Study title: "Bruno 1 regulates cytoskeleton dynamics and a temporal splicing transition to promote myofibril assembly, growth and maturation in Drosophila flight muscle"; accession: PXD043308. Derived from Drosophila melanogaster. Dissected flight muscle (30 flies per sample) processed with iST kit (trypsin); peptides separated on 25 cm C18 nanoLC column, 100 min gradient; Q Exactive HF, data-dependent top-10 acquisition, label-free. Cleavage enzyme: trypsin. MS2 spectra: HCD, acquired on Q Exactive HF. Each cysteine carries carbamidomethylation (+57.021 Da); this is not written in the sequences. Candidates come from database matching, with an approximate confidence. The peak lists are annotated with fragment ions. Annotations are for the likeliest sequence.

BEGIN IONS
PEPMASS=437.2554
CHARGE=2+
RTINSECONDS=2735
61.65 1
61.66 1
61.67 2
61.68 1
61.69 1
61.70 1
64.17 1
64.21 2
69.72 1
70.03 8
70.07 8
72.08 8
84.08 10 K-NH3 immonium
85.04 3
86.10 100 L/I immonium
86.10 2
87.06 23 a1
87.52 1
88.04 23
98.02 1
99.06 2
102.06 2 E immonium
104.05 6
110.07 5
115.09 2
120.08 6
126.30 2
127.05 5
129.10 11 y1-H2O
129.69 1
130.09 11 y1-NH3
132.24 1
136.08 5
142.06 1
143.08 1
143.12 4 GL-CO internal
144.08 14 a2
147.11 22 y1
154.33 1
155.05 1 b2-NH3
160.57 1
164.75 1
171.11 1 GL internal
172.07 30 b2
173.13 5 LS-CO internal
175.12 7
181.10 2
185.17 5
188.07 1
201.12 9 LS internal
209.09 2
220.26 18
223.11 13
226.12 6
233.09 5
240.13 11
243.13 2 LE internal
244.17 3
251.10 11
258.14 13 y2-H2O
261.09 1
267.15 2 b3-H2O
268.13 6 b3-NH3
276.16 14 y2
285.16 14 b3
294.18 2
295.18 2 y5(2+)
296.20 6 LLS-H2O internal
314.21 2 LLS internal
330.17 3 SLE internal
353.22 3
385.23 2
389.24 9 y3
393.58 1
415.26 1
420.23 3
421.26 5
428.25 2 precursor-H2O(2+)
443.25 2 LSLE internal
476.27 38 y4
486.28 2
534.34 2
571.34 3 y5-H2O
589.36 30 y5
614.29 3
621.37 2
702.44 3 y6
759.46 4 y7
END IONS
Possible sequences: {"NGLLSLEK": "99%"}
Molecular formula: C38H68N10O13 | Precursor error: -0.6 ppm | Matched intensity: 65% | Cleavages seen: 7 of 7 | Protein: (S)-3-amino-2-methylpropionate transaminase (Gabat, Q8MYV0) | Residues: 404-411 | Organism: Drosophila melanogaster | Neutral mass: 872.496 Da